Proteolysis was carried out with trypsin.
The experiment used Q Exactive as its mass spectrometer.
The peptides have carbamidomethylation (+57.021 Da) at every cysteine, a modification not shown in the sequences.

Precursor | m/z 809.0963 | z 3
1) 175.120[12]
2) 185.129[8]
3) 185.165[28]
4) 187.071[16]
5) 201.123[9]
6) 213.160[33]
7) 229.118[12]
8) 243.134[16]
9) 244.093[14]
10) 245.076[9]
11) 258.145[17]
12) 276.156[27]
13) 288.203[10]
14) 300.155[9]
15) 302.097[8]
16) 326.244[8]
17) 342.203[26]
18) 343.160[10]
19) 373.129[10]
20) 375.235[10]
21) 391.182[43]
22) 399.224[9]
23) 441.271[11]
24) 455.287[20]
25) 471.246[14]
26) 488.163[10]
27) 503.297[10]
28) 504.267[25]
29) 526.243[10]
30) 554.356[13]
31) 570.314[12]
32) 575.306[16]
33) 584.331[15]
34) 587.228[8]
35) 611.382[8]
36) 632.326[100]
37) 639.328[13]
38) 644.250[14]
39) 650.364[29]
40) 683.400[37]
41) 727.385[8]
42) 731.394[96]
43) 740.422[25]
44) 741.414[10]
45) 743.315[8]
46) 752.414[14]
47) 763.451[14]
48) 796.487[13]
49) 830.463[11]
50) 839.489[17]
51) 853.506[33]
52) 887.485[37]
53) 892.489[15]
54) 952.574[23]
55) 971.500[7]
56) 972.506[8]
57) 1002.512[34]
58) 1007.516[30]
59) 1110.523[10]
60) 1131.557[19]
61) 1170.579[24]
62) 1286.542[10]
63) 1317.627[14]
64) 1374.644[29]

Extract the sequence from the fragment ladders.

The neutral mass is 2424.267 Da for the 3+ precursor at m/z 809.0963.

y series | from C-terminus | start H2O + H+ (19.018):
y2 276.156: +257.138 = possibly E + K, or R + T
y3 391.182: +115.026 = D
y4 504.267: +113.085 = L/I
y5 575.306: +71.039 = A
y6 632.326: +57.020 = G
y7 731.394: +99.068 = V
y8 830.463: +99.069 = V
y9 887.485: +57.022 = G
y10 1002.512: +115.027 = D
y11 1131.557: +129.045 = E
y ion 1317.627: +186.070 = possibly W, or A + D, or E + G
y ion 1374.644: +57.017 = G
Remaining mass between the last y ion and MH+: 1050.63 = an unread stretch

b ladder as read from the N-terminus, with a proton (1.007) as the base:
b2 213.160: +212.153 = possibly L/I + V
b3 326.244: +113.084 = L/I
b4 455.287: +129.043 = E
b5 554.356: +99.069 = V
b6 683.400: +129.044 = E
b7 796.487: +113.087 = L/I
b8 853.506: +57.019 = G
b9 952.574: +99.068 = V

Across the two ladders, b 952.574 to the complement of y 1374.644: 99.06 = V

Partial sequence: (212.153 Da)LEVELGVVG(186.070 Da)EDGVVGALD(257.138 Da). Any L could be I.

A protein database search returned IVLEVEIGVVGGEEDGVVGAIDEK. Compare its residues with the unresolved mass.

IV accounts for the 212.153 gap (calc. 212.152).
GE accounts for the 186.070 gap (calc. 186.064).
EK accounts for the 257.138 gap (calc. 257.138).
Calculated mass 2424.264 Da; observed 2424.267 Da.

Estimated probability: 99%
Ion assignments:
mz,ion
185.129,internal AI
185.165,a2
187.071,internal GE
201.123,internal EV-CO
213.160,b2
229.118,internal EV
243.134,internal LE
244.093,internal GGE
245.076,internal ED
258.145,y2-H2O
276.156,y2
300.155,internal EIG
302.097,internal EDG
326.244,b3
342.203,internal VLE
343.160,internal VGGE
391.182,y3
399.224,internal VEIG
441.271,internal VLEV
455.287,b4
471.246,internal LEVE
504.267,y4
554.356,b5
575.306,y5
632.326,y6
683.400,b6
731.394,y7
796.487,b7
830.463,y8
853.506,b8
887.485,y9
952.574,b9
1002.512,y10
1131.557,y11
1317.627,y13
1374.644,y14